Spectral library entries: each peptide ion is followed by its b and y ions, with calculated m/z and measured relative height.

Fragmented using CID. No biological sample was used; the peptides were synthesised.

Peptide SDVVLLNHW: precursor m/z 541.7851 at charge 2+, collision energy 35
995.531 1 <y8+>, 880.504 16 <y7+>,
878.473 39 <b8+>, 781.436 54 <y6+>,
741.414 5 <b7+>, 682.367 100 <y5+>,
627.371 44 <b6+>, 569.283 92 <y4+>,
514.287 72 <b5+>, 498.269 1 <y8++>,
456.199 65 <y3+>, 440.756 14 <y7++>,
439.740 5 <b8++>, 401.203 49 <b4+>,
391.221 1 <y6++>, 342.156 12 <y2+>,
341.687 1 <y5++>, 302.135 46 <b3+>,
285.145 1 <y4++>, 205.097 16 <y1+>,
203.066 6 <b2+>

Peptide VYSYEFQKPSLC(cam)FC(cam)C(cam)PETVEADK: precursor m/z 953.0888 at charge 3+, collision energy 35
1969.828 1 <b15+>, 1812.760 1 <y15+>,
1809.797 1 <b14+>, 1715.707 1 <y14+>,
1649.767 3 <b13+>, 1628.675 1 <y13+>,
1515.591 6 <y12+>, 1502.698 5 <b12+>,
1379.595 1 <y22++>, 1355.561 16 <y11+>,
1342.668 10 <b11+>, 1298.563 100 <b21++>,
1298.064 100 <y21++>, 1263.045 3 <b20++>,
1254.548 29 <y20++>, 1229.584 1 <b10+>,
1208.492 22 <y10+>, 1173.016 32 <y19++>,
1148.989 2 <b18++>, 1142.552 1 <b9+>,
1108.495 62 <y18++>, 1098.465 3 <b17++>,
1048.462 30 <y9+>, 1045.499 29 <b8+>,
1034.960 11 <y17++>, 970.931 57 <y16++>,
917.404 35 <b7+>, 906.884 99 <y15++>,
905.402 10 <b14++>, 888.431 50 <y8+>,
858.357 8 <y14++>, 825.387 9 <b13++>,
791.378 6 <y7+>, 789.345 11 <b6+>,
758.299 17 <y12++>, 751.853 4 <b12++>,
678.284 11 <y11++>, 662.336 7 <y6+>,
642.277 10 <b5+>, 615.295 1 <b10++>,
604.750 7 <y10++>, 571.779 1 <b9++>,
561.288 8 <y5+>, 524.734 2 <y9++>,
523.253 2 <b8++>, 513.234 2 <b4+>,
462.219 12 <y4+>, 444.719 5 <y8++>,
396.193 1 <y7++>, 350.171 3 <b3+>,
333.177 5 <y3+>, 281.148 1 <y5++>

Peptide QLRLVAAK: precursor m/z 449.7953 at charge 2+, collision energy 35
770.525 20 <y7+>, 752.478 100 <b7+>,
681.441 60 <b6+>, 657.441 3 <y6+>,
610.404 34 <b5+>, 511.335 4 <b4+>,
501.340 8 <y5+>, 398.251 3 <b3+>,
388.255 4 <y4+>, 385.766 18 <y7++>,
376.742 17 <b7++>, 341.224 39 <b6++>,
289.187 13 <y3+>, 256.171 1 <b4++>,
242.150 2 <b2+>, 218.150 14 <y2+>,
147.113 25 <y1+>

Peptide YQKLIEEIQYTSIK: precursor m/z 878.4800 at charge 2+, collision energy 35
1609.847 4 <b13+>, 1592.889 2 <y13+>,
1496.763 3 <b12+>, 1464.831 22 <y12+>,
1409.731 9 <b11+>, 1336.736 62 <y11+>,
1308.683 9 <b10+>, 1223.652 100 <y10+>,
1145.620 13 <b9+>, 1110.568 90 <y9+>,
1017.562 12 <b8+>, 981.525 36 <y8+>,
904.477 7 <b7+>, 852.483 22 <y7+>,
805.427 1 <b13++>, 796.948 6 <y13++>,
775.435 19 <b6+>, 748.885 2 <b12++>,
739.398 22 <y6+>, 732.919 96 <y12++>,
705.369 1 <b11++>, 668.872 2 <y11++>,
654.845 1 <b10++>, 646.392 30 <b5+>,
612.330 4 <y10++>, 611.340 18 <y5+>,
573.314 5 <b9++>, 533.308 36 <b4+>,
509.284 1 <b8++>, 491.266 1 <y8++>,
448.277 8 <y4+>, 420.224 7 <b3+>,
347.229 5 <y3+>, 292.129 12 <b2+>,
260.197 1 <y2+>

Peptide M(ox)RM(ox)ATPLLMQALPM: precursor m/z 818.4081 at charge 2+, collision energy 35
1389.705 93 <b12+>, 1276.621 9 <b11+>,
1205.584 7 <b10+>, 1114.600 1 <y10+>,
1077.525 13 <b9+>, 1013.552 15 <y9+>,
946.485 15 <b8+>, 916.499 1 <y8+>,
833.401 6 <b7+>, 803.415 6 <y7+>,
743.883 21 <b13++>, 720.317 5 <b6+>,
695.356 88 <b12++>, 690.331 8 <y6+>,
638.814 100 <b11++>, 623.264 17 <b5+>,
603.296 9 <b10++>, 559.291 5 <y5+>,
539.266 2 <b9++>, 522.216 6 <b4+>,
451.179 2 <b3+>, 431.232 1 <y4+>,
417.204 1 <b7++>, 360.195 3 <y3+>,
304.144 1 <b2+>, 247.111 16 <y2+>

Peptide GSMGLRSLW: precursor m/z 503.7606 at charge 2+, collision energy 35
949.492 1 <y8+>, 862.460 5 <y7+>,
802.424 100 <b8+>, 731.420 41 <y6+>,
689.340 6 <b7+>, 674.398 12 <y5+>,
602.308 15 <b6+>, 561.314 25 <y4+>,
475.250 2 <y8++>, 446.207 6 <b5+>,
405.213 4 <y3+>, 401.716 7 <b8++>,
366.214 1 <y6++>, 345.174 1 <b7++>,
337.703 1 <y5++>, 333.123 4 <b4+>,
318.181 4 <y2+>, 301.658 1 <b6++>,
281.161 1 <y4++>, 276.101 1 <b3+>,
205.097 42 <y1+>

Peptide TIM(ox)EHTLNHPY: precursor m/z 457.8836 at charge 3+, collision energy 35
956.451 1 <b8+>, 881.426 1 <y7+>,
842.408 1 <b7+>, 744.367 1 <y6+>,
729.324 1 <b6+>, 643.320 1 <y5+>,
635.798 7 <y10++>, 628.276 2 <b5+>,
595.785 1 <b10++>, 579.256 100 <y9++>,
547.258 13 <b9++>, 530.236 2 <y4+>,
505.738 4 <y8++>, 491.217 1 <b4+>,
478.729 1 <b8++>, 441.217 3 <y7++>,
421.707 1 <b7++>, 416.193 90 <y3+>,
372.687 1 <y6++>, 365.165 1 <b6++>,
362.174 1 <b3+>, 314.642 1 <b5++>,
279.134 9 <y2+>, 215.139 7 <b2+>,
182.081 1 <y1+>

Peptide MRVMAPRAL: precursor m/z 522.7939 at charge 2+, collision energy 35
913.540 4 <y8+>, 913.486 4 <b8+>,
842.449 1 <b7+>, 757.439 82 <y7+>,
686.348 3 <b6+>, 658.370 47 <y6+>,
589.295 51 <b5+>, 527.330 11 <y5+>,
518.258 2 <b4+>, 457.274 65 <y8++>,
457.247 65 <b8++>, 456.293 41 <y4+>,
421.728 100 <b7++>, 387.217 6 <b3+>,
379.223 2 <y7++>, 359.240 6 <y3+>,
343.677 4 <b6++>, 295.151 1 <b5++>,
288.149 30 <b2+>, 264.169 1 <y5++>,
259.633 1 <b4++>, 203.139 6 <y2+>

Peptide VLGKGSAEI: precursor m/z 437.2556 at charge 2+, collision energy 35
774.436 8 <y8+>, 742.409 40 <b8+>,
661.352 100 <y7+>, 613.367 7 <b7+>,
604.330 1 <y6+>, 542.330 1 <b6+>,
476.235 1 <y5+>, 455.298 1 <b5+>,
419.214 2 <y4+>, 398.276 2 <b4+>,
387.721 5 <y8++>, 371.708 15 <b8++>,
332.182 1 <y3+>, 331.179 1 <y7++>,
307.187 1 <b7++>, 270.181 1 <b3+>,
261.145 2 <y2+>, 228.152 1 <b5++>,
213.160 27 <b2+>, 132.102 5 <y1+>

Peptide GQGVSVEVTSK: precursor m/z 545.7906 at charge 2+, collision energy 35
944.468 1 <b10+>, 905.494 83 <y9+>,
857.436 8 <b9+>, 848.472 14 <y8+>,
756.389 7 <b8+>, 749.404 100 <y7+>,
662.372 18 <y6+>, 657.320 3 <b7+>,
563.304 16 <y5+>, 528.278 97 <b6+>,
517.280 2 <y10++>, 453.251 2 <y9++>,
434.261 6 <y4+>, 429.209 7 <b5+>,
424.740 4 <y8++>, 375.206 1 <y7++>,
342.177 35 <b4+>, 335.193 13 <y3+>,
282.155 1 <y5++>, 243.109 10 <b3+>,
234.145 4 <y2+>, 186.087 16 <b2+>

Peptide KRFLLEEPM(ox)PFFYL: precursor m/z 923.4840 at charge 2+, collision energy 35
1717.866 3 <y13+>, 1714.866 1 <b13+>,
1561.765 2 <y12+>, 1551.803 3 <b12+>,
1414.696 1 <y11+>, 1404.734 7 <b11+>,
1301.612 3 <y10+>, 1257.666 1 <b10+>,
1188.528 2 <y9+>, 1160.613 47 <b9+>,
1059.486 7 <y8+>, 1013.578 3 <b8+>,
930.443 8 <y7+>, 916.525 24 <b7+>,
859.437 7 <y13++>, 857.937 100 <b13++>,
833.390 2 <y6+>, 787.482 42 <b6+>,
776.405 69 <b12++>, 702.871 14 <b11++>,
686.355 31 <y5+>, 658.440 14 <b5+>,
629.337 2 <b10++>, 589.302 1 <y4+>,
580.810 2 <b9++>, 545.356 6 <b4+>,
507.293 1 <b8++>, 442.234 2 <y3+>,
432.272 1 <b3+>, 295.165 2 <y2+>,
285.203 1 <b2+>